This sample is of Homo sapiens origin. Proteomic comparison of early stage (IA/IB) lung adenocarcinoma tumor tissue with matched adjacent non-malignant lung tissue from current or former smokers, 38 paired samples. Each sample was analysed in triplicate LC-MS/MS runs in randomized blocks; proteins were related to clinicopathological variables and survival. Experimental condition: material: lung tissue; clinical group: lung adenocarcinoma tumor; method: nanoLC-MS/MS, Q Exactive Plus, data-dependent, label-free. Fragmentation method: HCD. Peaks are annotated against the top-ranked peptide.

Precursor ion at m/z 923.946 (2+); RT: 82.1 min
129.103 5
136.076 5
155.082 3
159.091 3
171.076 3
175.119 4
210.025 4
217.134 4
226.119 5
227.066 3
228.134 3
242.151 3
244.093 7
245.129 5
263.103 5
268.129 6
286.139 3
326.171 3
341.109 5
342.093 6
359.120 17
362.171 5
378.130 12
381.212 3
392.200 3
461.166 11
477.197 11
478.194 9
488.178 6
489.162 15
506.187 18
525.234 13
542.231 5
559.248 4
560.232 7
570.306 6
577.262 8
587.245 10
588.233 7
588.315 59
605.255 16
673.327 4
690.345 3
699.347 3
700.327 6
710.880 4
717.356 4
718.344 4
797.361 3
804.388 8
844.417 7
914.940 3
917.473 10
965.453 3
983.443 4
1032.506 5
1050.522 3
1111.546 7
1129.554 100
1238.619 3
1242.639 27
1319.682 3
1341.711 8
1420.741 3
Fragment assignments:
- y5, 588.315
- y6, 717.356
- y7, 804.388
- y8, 917.473
- y9, 1032.506
- y10, 1129.554
- y11, 1242.639
- y12, 1341.711
- b2, 244.093
- b3, 359.120
- b4, 506.187
- b5, 605.255
- b6, 718.344
- y1-18, 129.103
- y5-18, 570.306
- y6-18, 699.347
- y10-18, 1111.546
- b2-17, 227.066
- b3-18, 341.109
- b3-17, 342.093
- b4-18, 488.178
- b4-17, 489.162
- b5-18, 587.245
- b5-17, 588.233
- b6-18, 700.327
- a4, 478.194
- a5, 577.262
- a6, 690.345
- precursor-18^2+, 914.940
- internal-PG, 155.082
- internal-DF, 263.103
- internal-IPD, 326.171
- internal-DFV, 362.171
- internal-DDF, 378.130
- internal-DDFV, 477.197
- imm W, 159.091
Candidate: QDDFVIPDISEPGTWK, 0.99
Modifications: none | Intensity explained: 77% | Bonds covered: 10 of 15 | Measured neutral mass: 1845.877 Da